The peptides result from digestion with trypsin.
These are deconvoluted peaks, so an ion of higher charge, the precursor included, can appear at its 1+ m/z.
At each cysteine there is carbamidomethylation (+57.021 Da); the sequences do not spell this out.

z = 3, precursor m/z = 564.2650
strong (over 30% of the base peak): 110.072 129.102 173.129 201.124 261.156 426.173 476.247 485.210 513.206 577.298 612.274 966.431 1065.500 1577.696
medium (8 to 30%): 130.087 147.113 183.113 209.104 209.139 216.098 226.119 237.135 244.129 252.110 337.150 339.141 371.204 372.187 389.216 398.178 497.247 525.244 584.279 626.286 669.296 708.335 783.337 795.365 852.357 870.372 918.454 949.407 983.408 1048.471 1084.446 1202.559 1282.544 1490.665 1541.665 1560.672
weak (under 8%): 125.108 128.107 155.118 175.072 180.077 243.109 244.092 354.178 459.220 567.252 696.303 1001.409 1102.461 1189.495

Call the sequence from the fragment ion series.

With a charge of 3+, the precursor at m/z 564.2650 amounts to 1689.773 Da as a neutral molecule.

In the y series, reading runs from the C-terminus and begins at water plus a proton (19.018):
y1 147.113: +128.095 = K
y2 261.156: +114.043 = N
y3 389.216: +128.060 = Q
y4 476.247: +87.031 = S
y5 577.298: +101.051 = T
y6 708.335: +131.037 = M
y7 795.365: +87.030 = S
y9 966.431: +171.066 = tentatively G + N, order unknown
y10 1065.500: +99.069 = V
y11 1202.559: +137.059 = H
y? 1490.665: +288.106 = tentatively C(+57.02) + K, or C(+57.02) + Q, order unknown
y? 1577.696: +87.031 = S
From the last y ion up to MH+: 113.08 = L/I

b ions in order from the N-terminus, measured from a proton (1.007):
b2 201.124: +200.117 = tentatively L/I + S, or T + V, order unknown
b? 626.286: +425.162 = a gap of unknown composition

These singly charged ions give only part of the sequence: LS[288.106]HV[171.066]SMTSQNK. Mass does not tell L from I, so L stands for either.

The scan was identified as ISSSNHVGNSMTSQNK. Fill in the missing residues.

- SSN: calculated 288.107, observed 288.106
- GN: calculated 171.064, observed 171.066
Calculated mass 1689.774 Da; observed 1689.773 Da.

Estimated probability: 0.99
Ion assignments: 110.072 = immonium H | 129.102 = y1-H2O | 130.087 = y1-NH3 | 147.113 = y1 | 173.129 = a2 | 175.072 = internal-SS | 183.113 = b2-H2O | 201.124 = b2 | 209.139 = internal-HV-CO | 216.098 = internal-SQ | 237.135 = internal-HV | 243.109 = internal-QN | 244.129 = y2-NH3 | 252.110 = internal-NH | 261.156 = y2 | 339.141 = internal-SNH | 354.178 = b7-H2O(2+) | 371.204 = y3-H2O | 372.187 = y3-NH3 | 389.216 = y3 | 426.173 = internal-SSNH | 459.220 = y4-NH3 | 476.247 = y4 | 577.298 = y5 | 626.286 = b6 | 708.335 = y6 | 795.365 = y7 | 949.407 = y9-NH3 | 966.431 = y9 | 1048.471 = y10-NH3 | 1065.500 = y10 | 1202.559 = y11 | 1490.665 = y14 | 1560.672 = y15-NH3 | 1577.696 = y15